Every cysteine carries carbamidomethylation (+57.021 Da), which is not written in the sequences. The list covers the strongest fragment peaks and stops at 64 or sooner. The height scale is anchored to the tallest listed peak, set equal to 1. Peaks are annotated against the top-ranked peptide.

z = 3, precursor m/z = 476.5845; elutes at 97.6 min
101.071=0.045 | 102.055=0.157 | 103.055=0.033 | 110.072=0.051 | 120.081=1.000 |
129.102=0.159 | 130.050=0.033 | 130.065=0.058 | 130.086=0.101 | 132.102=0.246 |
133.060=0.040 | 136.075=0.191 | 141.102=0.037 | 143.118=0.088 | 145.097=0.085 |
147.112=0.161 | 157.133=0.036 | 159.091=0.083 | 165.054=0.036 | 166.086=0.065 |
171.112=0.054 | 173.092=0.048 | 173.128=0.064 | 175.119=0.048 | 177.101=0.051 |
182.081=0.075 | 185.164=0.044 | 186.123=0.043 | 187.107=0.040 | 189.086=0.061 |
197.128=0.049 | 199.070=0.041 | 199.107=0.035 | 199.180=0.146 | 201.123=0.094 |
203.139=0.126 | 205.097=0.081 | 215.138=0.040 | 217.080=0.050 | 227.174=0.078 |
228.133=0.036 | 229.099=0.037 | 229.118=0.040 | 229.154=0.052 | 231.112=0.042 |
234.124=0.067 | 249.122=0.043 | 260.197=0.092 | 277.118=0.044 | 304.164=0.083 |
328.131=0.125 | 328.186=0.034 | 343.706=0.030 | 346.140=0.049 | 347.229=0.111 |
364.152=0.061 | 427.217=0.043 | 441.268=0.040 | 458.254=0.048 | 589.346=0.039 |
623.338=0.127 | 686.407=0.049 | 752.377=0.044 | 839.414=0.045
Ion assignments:
y1 +K: 147.11
y2 +L: 260.20
y3 +S: 347.23
y5 +FE: 623.34
y6 +E: 752.38
y7 +S: 839.41
b2 +FG: 205.10
b3 +V: 304.16
y1-H2O: 129.10
y1-NH3: 130.09
y4-H2O: 458.25
a2: 177.10
internal-SEF-H2O: 346.14
internal-SEF: 364.15
Imm-E: 102.06
Imm-F: 120.08
Candidate sequences:
- FGVITASEFESLK: 0.99
Formula: C66H102N14O21; Monoisotopic mass: 1426.7344 Da; Share of listed intensity explained: 44%; Bond coverage: 8 of 12; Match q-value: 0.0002; Measured neutral mass: 1426.732 Da; Order taken from the database: F1-G2, I4-A6, F9-E10

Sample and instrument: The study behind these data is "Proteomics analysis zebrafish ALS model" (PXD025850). The specimen is from Danio rerio. Larvae lysed, TCA/acetone precipitation, urea, DTT reduction, iodoacetamide alkylation, trypsin digestion, C18 ZipTip cleanup; Easy-nLC II nanoLC on C18 column coupled to Q Exactive, data-dependent top17, 140 min gradient. The sample: material: whole larvae; time: 6 days post fertilization. Protease: trypsin. MS/MS acquired on Q Exactive.